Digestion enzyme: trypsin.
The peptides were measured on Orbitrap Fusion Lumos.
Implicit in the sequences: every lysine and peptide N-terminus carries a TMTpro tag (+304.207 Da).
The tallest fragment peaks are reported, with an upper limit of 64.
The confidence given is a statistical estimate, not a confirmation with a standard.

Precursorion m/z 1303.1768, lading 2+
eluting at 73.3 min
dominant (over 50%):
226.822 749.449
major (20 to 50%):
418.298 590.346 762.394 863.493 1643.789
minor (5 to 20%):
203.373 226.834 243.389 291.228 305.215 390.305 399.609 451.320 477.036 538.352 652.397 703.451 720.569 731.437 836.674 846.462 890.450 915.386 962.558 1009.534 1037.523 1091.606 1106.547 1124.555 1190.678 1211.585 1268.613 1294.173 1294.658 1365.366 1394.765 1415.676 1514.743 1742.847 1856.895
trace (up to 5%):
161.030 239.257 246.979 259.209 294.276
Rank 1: IGDGDQFSSGFVEVNPNSK (confidence 0.99)
Modifications: only the fixed ones | Formula: C102[13C]14H179N25[15N]4O38 | Calculated monoisotopic mass: 2604.3317 Da | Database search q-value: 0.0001 | Precursor neutral mass: 2604.339 Da | Stretches of unproven order: G2-D3, G4-D5
Fragment ions: 305.215 (intact tag), 390.305 (a1), 418.298 (b1), 451.320 (y1), 538.352 (y2), 590.346 (b3), 652.397 (y3), 731.437 (y4-H2O), 749.449 (y4), 762.394 (b5), 846.462 (y5-NH3), 863.493 (y5), 890.450 (b6), 962.558 (y6), 1009.534 (a7), 1037.523 (b7), 1091.606 (y7), 1106.547 (b8-H2O), 1124.555 (b8), 1190.678 (y8), 1211.585 (b9), 1268.613 (b10), 1294.173 (p-H2O^2), 1294.658 (p-NH3^2), 1394.765 (y10), 1415.676 (b11), 1514.743 (b12), 1643.789 (b13), 1742.847 (b14), 1856.895 (b15)